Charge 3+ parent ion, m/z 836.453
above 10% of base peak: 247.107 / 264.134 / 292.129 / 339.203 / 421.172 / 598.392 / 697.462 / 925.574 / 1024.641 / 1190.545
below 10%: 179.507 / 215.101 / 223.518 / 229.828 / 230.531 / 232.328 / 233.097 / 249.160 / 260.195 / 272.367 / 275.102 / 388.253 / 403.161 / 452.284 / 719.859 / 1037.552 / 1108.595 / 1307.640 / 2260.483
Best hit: QYEMGVEKLEYLVDIVPLQLK [very likely]
Mods: none | Formula: C116H187N25O34S | Calculated mass: 2506.3393 Da | Matched intensity: 80% | Protein match: Uncharacterized protein (NVIE_029740, A0A060HP32)
Fragment matches: 260.195 is y2 | 388.253 is y3 | 598.392 is y5 | 697.462 is y6 | 925.574 is y8 | 1024.641 is y9 | 292.129 is b2 | 421.172 is b3 | 275.102 is b2-NH3 | 403.161 is b3-H2O | 1190.545 is b10-NH3 | 264.134 is a2 | 215.101 is VD internal | 339.203 is PLQ internal | 452.284 is PLQL internal

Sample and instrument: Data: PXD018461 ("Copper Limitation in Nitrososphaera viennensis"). The sample analysed here came from Nitrososphaera viennensis EN76. Conditions of this sample: strain: EN76; material: cells; treatment: copper limitation (TETA chelator); time: 13 days; extract: TRIzol protein extract. The protease used was trypsin. Tandem mass spectra were obtained on Q Exactive Plus. Multiply charged fragments may be listed at their singly charged m/z, since the data were charge-deconvoluted.